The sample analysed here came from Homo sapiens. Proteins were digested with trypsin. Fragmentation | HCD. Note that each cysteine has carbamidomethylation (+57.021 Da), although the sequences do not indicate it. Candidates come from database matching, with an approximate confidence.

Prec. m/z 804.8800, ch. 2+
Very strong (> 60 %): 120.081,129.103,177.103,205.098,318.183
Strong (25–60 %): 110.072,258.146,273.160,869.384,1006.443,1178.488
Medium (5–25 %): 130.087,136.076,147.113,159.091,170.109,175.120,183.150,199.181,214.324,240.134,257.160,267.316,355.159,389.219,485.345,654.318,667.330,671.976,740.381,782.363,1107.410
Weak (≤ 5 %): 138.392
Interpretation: GFLIGDHSDMFNQK (confidence 99%)
Modified residues: none
Elemental formula: C71H105N19O22S
Calculated monoisotopic mass: 1607.7402 Da
Share of listed intensity explained: 78%
Protein match: Glucokinase regulatory protein (GCKR, Q14397)
Location: 362-375
Protein's organism: Homo sapiens
Order taken from the database: G1-F2, G5-D6, M10-F11, N12-Q13
Annotated peaks: 147.113 is y1 | 389.219 is y3 | 667.330 is y5 | 782.363 is y6 | 869.384 is y7 | 1006.443 is y8 | 1178.488 is y10 | 205.098 is b2 | 318.183 is b3 | 740.381 is b7 | 129.103 is y1-H2O | 130.087 is y1-NH3 | 257.160 is y2-H2O | 258.146 is y2-NH3 | 177.103 is a2 | 110.072 is imm. H | 120.081 is imm. F